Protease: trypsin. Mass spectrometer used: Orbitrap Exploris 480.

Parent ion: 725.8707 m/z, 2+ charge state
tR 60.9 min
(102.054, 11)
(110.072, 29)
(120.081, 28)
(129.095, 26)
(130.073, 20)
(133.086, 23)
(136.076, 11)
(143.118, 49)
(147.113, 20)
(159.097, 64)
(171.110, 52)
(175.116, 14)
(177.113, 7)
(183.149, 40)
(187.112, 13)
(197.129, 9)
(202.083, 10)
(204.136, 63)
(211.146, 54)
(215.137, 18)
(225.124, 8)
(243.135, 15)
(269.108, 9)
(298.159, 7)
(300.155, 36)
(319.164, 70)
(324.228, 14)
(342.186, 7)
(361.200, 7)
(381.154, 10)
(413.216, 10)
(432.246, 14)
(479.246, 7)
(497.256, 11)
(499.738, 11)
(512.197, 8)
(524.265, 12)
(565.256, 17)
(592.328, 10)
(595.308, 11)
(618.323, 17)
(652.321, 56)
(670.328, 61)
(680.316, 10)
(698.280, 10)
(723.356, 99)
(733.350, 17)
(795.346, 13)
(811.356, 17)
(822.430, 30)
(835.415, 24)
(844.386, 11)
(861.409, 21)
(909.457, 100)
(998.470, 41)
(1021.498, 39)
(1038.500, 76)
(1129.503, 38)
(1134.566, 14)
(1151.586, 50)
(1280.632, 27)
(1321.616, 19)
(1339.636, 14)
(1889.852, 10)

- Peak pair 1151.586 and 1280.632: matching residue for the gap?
  The spacing of 129.046 matches glutamate (E), whose residue mass is 129.043.

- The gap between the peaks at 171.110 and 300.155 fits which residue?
  Difference 129.045, in line with glutamate (E) (residue mass 129.043).

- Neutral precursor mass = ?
  From (m/z − 1.00728) × 2 we get 1449.727 Da.

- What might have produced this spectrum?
  1. AVELESVAGAYWR (99%)

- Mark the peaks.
  102.054 = Imm-E, 136.076 = Imm-Y, 143.118 = a(2)+, 171.110 = b(2)+, 175.116 = y(1)+, 300.155 = b(3)+, 361.200 = y(2)+, 524.265 = y(3)+, 595.308 = y(4)+, 652.321 = y(5)+, 723.356 = y(6)+, 822.430 = y(7)+, 909.457 = y(8)+, 1038.500 = y(9)+, 1134.566 = y(10)-NH3+, 1151.586 = y(10)+, 1280.632 = y(11)+

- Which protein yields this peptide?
  Threonine--tRNA ligase, chloroplastic/mitochondrial 2 (EMB2761, F4IFC5), residues 206 to 218; the same sequence is also encoded elsewhere (other genes: 4).